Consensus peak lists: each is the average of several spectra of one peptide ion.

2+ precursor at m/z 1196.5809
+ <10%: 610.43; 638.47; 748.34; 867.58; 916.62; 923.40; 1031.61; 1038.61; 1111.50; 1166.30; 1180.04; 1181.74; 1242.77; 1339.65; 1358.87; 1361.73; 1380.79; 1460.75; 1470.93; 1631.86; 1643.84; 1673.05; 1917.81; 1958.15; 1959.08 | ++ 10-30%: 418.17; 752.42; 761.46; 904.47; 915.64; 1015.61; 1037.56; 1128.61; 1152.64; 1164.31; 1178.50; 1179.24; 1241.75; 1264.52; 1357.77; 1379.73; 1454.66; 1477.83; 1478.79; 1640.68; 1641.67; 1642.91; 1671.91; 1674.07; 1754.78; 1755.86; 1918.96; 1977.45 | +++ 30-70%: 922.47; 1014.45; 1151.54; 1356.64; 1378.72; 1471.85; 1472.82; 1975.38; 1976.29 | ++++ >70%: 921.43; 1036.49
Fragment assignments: y6 = 761.46, y7 = 921.43, y8 = 1036.49, y9 = 1151.54, y10 = 1264.52, y11 = 1378.72, y12 = 1477.83, y13 = 1640.68, y14 = 1754.78, y15 = 1917.81, b1 = 418.17, b3 = 638.47, b4 = 752.42, b5 = 915.64, b6 = 1014.45, b7 = 1128.61, b8 = 1241.75, b9 = 1356.64, b10 = 1471.85, b11 = 1631.86, y7-NH3 = 904.47, y11-NH3 = 1361.73, y12-NH3 = 1460.75, b7-NH3 = 1111.50, b9-NH3 = 1339.65, b10-NH3 = 1454.66, a3 = 610.43, b5 M+1 = 916.62, y7 M+1 = 922.47, b6 M+1 = 1015.61, y8 M+1 = 1037.56, y9 M+1 = 1152.64, b8 M+1 = 1242.77, b9 M+1 = 1357.77, y11 M+1 = 1379.73, b10 M+1 = 1472.82, y12 M+1 = 1478.79, y13 M+1 = 1641.67, y14 M+1 = 1755.86
Candidate peptides:
#1 (itraq8)-LGYNYVNIDDC(cam)WAEISR (prob. 0.99)
Formula: C99[13C]7H158N27[15N]O33S
Calculated monoisotopic mass: 2391.1472 Da
Matched intensity: 76%
Taxon: Arabidopsis thaliana
Residues whose order the peaks leave open: W12-R17

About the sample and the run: The sample under study is from Arabidopsis thaliana. The spectra were recorded with CID fragmentation. Fragment masses are of low resolution, good to about 0.5 m/z.